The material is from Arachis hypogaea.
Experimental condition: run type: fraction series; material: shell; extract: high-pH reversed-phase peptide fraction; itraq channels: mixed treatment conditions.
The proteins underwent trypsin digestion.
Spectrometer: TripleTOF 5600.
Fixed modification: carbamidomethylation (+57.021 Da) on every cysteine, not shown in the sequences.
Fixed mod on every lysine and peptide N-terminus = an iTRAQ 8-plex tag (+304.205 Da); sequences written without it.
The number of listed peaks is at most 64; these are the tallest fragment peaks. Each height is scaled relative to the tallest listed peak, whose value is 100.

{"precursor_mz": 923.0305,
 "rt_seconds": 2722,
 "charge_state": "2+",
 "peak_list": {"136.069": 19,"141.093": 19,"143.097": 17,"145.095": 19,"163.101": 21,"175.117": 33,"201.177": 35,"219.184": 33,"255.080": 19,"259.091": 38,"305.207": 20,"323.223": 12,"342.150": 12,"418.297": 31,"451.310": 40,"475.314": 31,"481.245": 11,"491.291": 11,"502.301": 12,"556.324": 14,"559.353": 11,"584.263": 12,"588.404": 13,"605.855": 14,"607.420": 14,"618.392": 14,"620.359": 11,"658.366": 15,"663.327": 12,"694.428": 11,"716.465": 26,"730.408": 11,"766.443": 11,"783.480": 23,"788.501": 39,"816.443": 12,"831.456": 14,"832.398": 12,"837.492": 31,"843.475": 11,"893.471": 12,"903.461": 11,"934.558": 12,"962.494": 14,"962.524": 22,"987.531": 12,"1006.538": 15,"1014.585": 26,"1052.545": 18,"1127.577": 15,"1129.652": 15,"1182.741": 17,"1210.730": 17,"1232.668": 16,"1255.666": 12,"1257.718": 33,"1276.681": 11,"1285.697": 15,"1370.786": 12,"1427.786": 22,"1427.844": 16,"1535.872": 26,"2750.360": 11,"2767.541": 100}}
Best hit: LGIQAFQPILVEGR
Conf.: very high
Also possible: none in contention
PTMs: only the fixed ones
Formula: C78[13C]7H141N22[15N]O22
Explained intensity: 22%
Cleavages seen: 7 of 13
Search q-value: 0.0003
Annotated peaks: {"y1": 175.12, "b1": 418.30, "b2": 475.31, "y10-H2O(2+)": 556.32, "b3": 588.40, "b4": 716.47, "y7-NH3": 766.44, "y7": 783.48, "b6": 934.56, "y10": 1129.65, "y11": 1257.72, "y12": 1370.79, "y13": 1427.79}